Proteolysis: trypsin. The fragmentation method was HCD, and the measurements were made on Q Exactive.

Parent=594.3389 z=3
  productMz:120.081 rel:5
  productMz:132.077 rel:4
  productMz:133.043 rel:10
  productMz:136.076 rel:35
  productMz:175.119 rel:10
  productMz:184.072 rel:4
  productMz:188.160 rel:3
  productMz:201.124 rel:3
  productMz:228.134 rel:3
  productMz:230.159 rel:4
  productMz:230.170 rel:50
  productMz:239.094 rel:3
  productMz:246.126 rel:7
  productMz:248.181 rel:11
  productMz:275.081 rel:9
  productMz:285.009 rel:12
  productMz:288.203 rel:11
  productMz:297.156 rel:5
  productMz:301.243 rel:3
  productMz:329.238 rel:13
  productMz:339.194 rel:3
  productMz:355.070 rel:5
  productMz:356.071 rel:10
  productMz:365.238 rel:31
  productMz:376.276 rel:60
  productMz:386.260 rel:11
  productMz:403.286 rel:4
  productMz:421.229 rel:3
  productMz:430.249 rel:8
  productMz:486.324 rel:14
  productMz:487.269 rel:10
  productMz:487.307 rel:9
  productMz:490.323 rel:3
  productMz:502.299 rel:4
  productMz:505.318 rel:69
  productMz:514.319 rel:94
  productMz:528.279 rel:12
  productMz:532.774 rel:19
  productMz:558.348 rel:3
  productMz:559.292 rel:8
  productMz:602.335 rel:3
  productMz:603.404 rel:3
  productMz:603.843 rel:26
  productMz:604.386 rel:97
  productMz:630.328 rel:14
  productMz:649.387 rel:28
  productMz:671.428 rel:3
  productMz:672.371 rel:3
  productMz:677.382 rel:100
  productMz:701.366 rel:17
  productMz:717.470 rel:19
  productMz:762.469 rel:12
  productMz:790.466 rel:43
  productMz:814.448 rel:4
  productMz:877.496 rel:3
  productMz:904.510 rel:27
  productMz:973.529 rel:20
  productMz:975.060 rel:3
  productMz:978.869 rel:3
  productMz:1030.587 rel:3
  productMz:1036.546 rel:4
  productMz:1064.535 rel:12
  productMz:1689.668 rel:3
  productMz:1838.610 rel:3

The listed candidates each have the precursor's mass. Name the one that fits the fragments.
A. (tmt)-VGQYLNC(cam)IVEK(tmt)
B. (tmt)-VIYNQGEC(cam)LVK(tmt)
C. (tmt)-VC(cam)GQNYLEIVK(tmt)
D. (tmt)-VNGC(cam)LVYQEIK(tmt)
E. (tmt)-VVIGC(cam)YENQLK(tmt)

A, which is (tmt)-VGQYLNC(cam)IVEK(tmt). Matched b and y ions per candidate: 12 for A, 4 for B, 4 for C, 2 for D and 2 for E.

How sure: 0.99
Peak annotations:
| m/z | ion |
|---|---|
| 677.382 | b4 |
| 604.386 | y3 |
| 514.319 | b3 |
| 505.318 | y2 |
| 376.276 | y1 |
| 230.170 | tag ion |
| 790.466 | b5 |
| 136.076 | imm Y |
| 649.387 | a4 |
| 904.510 | b6 |
| 973.529 | y6-18 |
| 717.470 | y4 |
| 486.324 | a3 |
| 329.238 | b1 |
| 762.469 | a5 |
| 1064.535 | b7 |
| 386.260 | b2 |
| 133.043 | imm C(cam) |
| 487.269 | y6-18^2 |
| 275.081 | int(NC(cam)) |
| 487.307 | y2-18 |
| 430.249 | y5-18^2 |
| 1036.546 | a7 |
| 228.134 | int(LN) |
| 877.496 | y5 |
| 301.243 | a1 |